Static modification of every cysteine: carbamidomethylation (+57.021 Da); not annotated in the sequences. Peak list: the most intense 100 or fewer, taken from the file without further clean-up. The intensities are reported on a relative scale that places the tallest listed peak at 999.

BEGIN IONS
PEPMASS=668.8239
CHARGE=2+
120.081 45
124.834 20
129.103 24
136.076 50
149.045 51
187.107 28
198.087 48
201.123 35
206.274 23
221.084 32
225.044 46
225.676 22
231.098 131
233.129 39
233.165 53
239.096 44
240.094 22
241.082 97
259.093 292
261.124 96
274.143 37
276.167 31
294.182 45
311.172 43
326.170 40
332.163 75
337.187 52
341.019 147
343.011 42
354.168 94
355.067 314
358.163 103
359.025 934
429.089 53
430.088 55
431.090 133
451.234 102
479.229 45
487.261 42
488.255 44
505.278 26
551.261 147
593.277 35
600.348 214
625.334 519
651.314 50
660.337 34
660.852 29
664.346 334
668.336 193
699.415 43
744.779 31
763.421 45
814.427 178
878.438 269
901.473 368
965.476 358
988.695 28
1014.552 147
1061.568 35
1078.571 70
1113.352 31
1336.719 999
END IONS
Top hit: EELSN(deam)VLTQM(ox)R [99%]
Intensity explained: 34%; Measured neutral mass: 1335.633 Da
Explained peaks: 231.10 a2, 241.08 b2-H2O, 259.09 b2, 354.17 b3-H2O, 487.26 y4-CH4SO, 551.26 y4, 600.35 y5-CH4SO, 664.35 y5, 699.42 y6-CH4SO, 763.42 y6, 878.44 y7, 901.47 y8-CH4SO, 965.48 y8, 1014.55 y9-CH4SO, 1078.57 y9

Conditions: The study's record names Spodoptera frugiperda and Trichoplusia ni. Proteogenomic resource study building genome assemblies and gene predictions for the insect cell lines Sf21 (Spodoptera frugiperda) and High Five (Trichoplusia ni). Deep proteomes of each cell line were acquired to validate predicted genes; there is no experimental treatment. Digestion of the proteins employed trypsin. Fragment peaks have been charge-reduced to 1+ wherever their charge could be determined.